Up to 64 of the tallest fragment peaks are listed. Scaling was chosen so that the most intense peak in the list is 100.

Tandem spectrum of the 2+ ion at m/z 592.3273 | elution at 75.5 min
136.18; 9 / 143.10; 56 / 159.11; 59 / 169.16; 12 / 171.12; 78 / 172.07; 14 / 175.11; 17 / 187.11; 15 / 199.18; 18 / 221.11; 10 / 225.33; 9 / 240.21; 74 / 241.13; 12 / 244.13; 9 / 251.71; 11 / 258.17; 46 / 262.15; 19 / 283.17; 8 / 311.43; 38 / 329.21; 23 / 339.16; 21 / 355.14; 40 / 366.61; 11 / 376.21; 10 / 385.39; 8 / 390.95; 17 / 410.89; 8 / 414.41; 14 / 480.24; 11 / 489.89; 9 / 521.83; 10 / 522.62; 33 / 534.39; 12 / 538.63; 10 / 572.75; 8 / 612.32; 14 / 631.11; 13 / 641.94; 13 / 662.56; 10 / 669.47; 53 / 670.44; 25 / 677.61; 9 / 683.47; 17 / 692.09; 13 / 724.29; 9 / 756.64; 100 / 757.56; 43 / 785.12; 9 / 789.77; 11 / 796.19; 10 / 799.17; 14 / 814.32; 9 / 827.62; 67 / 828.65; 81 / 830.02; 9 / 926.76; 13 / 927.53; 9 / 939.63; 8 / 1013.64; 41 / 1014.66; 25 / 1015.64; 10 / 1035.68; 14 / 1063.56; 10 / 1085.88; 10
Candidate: VASVASFFISR, secure
Mods: none; Molecular formula: C55H86N14O15; Calculated mass: 1182.6397 Da; Matched intensity: 53%; Protein: Transaldolase (tal, A0AAX3WE21); Location: 197-207; Species: Methylorubrum extorquens; Order taken from the database: V1-A2, F8-I9
Assigned peaks: a2 = 143.10 | b2 = 171.12 | y1 = 175.11 | b3-H2O = 240.21 | b3 = 258.17 | y2 = 262.15 | a4 = 329.21 | b4-H2O = 339.16 | y7^2 = 414.41 | y4 = 522.62 | b7 = 662.56 | y5 = 669.47 | y5+i = 670.44 | y6 = 756.64 | y6+i = 757.56 | y7 = 827.62 | y8 = 926.76 | y9 = 1013.64 | y9+i = 1014.66

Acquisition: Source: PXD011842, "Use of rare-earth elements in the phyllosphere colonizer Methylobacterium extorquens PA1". Sample origin: Methylorubrum extorquens PA1. Digestion of the proteins employed trypsin. Mass spectrometer Orbitrap Fusion, fragmentation HCD. The fragment scans are low resolution (about ±0.5 m/z).